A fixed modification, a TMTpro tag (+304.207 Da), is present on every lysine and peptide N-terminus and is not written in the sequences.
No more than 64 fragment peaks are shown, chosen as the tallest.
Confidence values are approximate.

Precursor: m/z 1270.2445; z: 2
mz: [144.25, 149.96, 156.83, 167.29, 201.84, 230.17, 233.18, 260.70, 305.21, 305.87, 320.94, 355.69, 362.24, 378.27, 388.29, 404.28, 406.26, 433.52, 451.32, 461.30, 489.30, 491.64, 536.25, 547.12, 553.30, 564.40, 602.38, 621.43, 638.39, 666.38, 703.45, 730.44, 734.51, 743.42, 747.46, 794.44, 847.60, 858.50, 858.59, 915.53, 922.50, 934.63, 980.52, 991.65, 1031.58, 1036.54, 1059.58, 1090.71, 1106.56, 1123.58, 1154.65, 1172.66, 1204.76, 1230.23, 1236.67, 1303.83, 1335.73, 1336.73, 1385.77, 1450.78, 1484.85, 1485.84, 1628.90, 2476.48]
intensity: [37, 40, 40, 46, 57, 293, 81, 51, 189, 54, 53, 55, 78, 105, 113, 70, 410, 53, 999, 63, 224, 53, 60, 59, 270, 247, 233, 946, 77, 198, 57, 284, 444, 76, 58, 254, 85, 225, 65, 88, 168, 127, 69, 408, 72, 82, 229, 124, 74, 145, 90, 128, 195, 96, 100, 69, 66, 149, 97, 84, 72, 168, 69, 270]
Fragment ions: 451.32 y1 +K; 564.40 y2 +L; 621.43 y3 +G; 734.51 y4 +I; 847.60 y5 +I; 934.63 y6 +S; 991.65 y7 +G; 1090.71 y8 +V; 1204.76 y9 +N; 1303.83 y10 +V; 406.26 b1 +T; 553.30 b2 +M[+15.9949]; 666.38 b3 +I; 794.44 b4 +Q; 922.50 b5 +Q; 1036.54 b7 +GG; 1123.58 b8 +S; 1236.67 b9 +I; 1335.73 b10 +V; 489.30 b2-CH4SO; 602.38 b3-CH4SO; 730.44 b4-CH4SO; 858.50 b5-CH4SO; 915.53 b6-CH4SO; 1059.58 b8-CH4SO; 1172.66 b9-CH4SO; 1385.77 b11-CH4SO; 1484.85 b12-CH4SO; 1628.90 b14-CH4SO; 378.27 a1; 638.39 a3; 305.21 cleaved tag
Putative peptide: TM[+15.9949]IQQGGSIVNVGSIIGLK, probability 0.99
PTMs: oxidation on M2; Molecular formula: C99[13C]14H197N25[15N]4O33S; Monoisotopic mass: 2538.4700 Da; Precursor mass error: +1.7 ppm; Share of listed intensity explained: 73%; Bonds covered: 17 of 18; Organism: Mus musculus

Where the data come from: Sample: Mus musculus. Sample details: strain: C57BL/6J; genotype: wild type; mixed in run: ages 6, 15, 24 and 30 months. Protease used: trypsin. Which instrument? Orbitrap Fusion Lumos.